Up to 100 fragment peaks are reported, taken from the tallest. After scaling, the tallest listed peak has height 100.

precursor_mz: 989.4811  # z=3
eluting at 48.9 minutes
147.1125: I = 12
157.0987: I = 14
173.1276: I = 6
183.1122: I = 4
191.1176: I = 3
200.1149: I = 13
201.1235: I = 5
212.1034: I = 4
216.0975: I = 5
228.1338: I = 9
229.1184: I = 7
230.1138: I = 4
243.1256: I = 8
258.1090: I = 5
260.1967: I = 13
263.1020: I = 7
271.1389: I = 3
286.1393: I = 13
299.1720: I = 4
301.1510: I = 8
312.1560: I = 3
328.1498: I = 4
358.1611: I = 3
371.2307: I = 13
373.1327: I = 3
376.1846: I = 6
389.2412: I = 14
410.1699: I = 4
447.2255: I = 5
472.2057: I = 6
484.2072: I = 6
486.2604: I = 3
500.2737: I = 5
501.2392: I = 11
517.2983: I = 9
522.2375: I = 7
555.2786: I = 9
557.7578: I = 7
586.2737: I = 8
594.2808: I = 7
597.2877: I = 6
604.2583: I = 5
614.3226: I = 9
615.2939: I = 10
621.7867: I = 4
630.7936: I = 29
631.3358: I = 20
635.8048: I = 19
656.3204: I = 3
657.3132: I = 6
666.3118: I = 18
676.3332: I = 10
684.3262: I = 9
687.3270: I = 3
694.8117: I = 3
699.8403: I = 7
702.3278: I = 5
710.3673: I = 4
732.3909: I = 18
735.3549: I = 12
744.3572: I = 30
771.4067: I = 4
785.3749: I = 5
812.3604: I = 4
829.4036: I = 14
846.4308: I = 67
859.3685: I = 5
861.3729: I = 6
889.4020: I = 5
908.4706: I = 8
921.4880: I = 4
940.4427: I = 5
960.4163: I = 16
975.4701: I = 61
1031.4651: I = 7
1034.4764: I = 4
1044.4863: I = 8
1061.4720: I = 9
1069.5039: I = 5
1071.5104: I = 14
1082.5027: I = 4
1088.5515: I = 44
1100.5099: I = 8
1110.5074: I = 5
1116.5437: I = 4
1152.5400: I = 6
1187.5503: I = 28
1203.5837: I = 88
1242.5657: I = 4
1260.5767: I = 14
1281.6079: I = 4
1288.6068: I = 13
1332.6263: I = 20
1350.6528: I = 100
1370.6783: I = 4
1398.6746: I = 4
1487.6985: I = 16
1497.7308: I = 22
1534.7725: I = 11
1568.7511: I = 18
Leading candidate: GVELSELDEQVAQAFFDLENTNQELK
Conf.: high
Alternative assignments: none
Modified residues: none; Chemical formula: C129H200N32O48; Theoretical neutral mass: 2965.4193 Da; Matched intensity: 60%; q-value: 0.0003; Observed mass: 2965.421 Da
Labelled peaks: y1 147.1125, b2 157.0987, internal LS-28 173.1276, internal LS-18 183.1122, internal LS 201.1235, internal NT 216.0975, internal QV 228.1338, internal VE 229.1184, internal EQ-28 230.1138, internal EQ 258.1090, y2 260.1967, internal FD 263.1020, internal AQA 271.1389, b3 286.1393, internal QVA 299.1720, internal ELD 358.1611, y3-18 371.2307, internal DEQ 373.1327, internal FDL 376.1846, y3 389.2412, internal FFD 410.1699, internal DEQV 472.2057, b5 486.2604, y4-17 500.2737, y4 517.2983, b6-18 597.2877, y5-17 614.3226, b6 615.2939, y5 631.3358, b7-18 710.3673, y6 732.3909, y7-17 829.4036, y7 846.4308, y8 975.4701, y9-17 1071.5104, b10-18 1082.5027, y9 1088.5515, b10 1100.5099, y10 1203.5837, y11-18 1332.6263, y11 1350.6528, a13 1370.6783, b13 1398.6746, y12 1497.7308, y13 1568.7511

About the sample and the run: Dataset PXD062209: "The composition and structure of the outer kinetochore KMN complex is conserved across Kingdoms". Taxonomy: Arabidopsis thaliana. Sample conditions: material: cell suspension culture; extract: GSrhino affinity purification, on-bead digest. Protease used: trypsin. Instrument for these spectra: Q Exactive.